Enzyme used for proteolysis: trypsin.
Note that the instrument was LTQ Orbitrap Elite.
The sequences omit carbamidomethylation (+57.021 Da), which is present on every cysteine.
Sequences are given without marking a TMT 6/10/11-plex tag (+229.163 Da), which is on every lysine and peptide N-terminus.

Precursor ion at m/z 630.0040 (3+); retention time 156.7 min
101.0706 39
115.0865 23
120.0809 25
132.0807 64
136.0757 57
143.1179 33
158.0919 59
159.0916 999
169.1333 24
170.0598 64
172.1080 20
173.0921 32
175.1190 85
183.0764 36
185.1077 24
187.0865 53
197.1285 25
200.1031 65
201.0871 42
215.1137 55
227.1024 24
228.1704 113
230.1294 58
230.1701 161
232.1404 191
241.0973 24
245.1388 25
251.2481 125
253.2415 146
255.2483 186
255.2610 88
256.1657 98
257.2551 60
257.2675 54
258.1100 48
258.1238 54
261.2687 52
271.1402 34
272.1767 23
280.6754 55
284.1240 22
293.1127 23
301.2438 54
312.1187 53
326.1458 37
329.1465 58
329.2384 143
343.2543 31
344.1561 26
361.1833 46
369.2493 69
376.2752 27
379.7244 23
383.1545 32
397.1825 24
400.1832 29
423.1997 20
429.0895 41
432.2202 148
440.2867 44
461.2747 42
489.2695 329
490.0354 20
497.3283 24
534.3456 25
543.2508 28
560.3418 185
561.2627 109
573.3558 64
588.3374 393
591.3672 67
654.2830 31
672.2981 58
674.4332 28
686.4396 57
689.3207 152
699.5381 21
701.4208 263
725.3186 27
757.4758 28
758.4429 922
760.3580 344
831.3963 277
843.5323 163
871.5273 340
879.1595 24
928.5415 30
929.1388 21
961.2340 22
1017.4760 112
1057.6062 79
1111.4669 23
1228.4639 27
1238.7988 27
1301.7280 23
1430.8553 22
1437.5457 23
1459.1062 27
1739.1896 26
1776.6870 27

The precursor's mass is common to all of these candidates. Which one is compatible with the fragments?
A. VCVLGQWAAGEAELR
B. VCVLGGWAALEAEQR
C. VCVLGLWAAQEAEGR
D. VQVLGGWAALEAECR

Option C. Matched b and y ion counts: 6 for A, 7 for B, 16 for C and 2 for D.

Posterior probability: 99%
Peak assignments:
Imm-W: 159.0916
b5: 758.4429
b3: 588.3374
y7: 760.3580
b6: 871.5273
b2: 489.2695
y8: 831.3963
b4: 701.4208
y2: 232.1404
a3: 560.3418
a6: 843.5323
whole tag: 230.1701
y6: 689.3207
y4: 432.2202
b1: 329.2384
y9: 1017.4760
y5: 561.2627
y1: 175.1190
b7: 1057.6062
internal AQ: 200.1031
y1-NH3: 158.0919
internal AQE: 329.1465
y6-NH3: 672.2981
internal WA-CO: 230.1294
y2-NH3: 215.1137
a1: 301.2438
internal WA: 258.1238
internal QE: 258.1100
y3: 361.1833
a2: 461.2747
internal EA: 201.0871
Imm-Q: 101.0706
internal EA-H2O: 183.0764
internal AAQ: 271.1402
internal EA-CO: 173.0921
internal AAQE: 400.1832
y5-H2O: 543.2508
y3-NH3: 344.1561
internal AQ-CO: 172.1080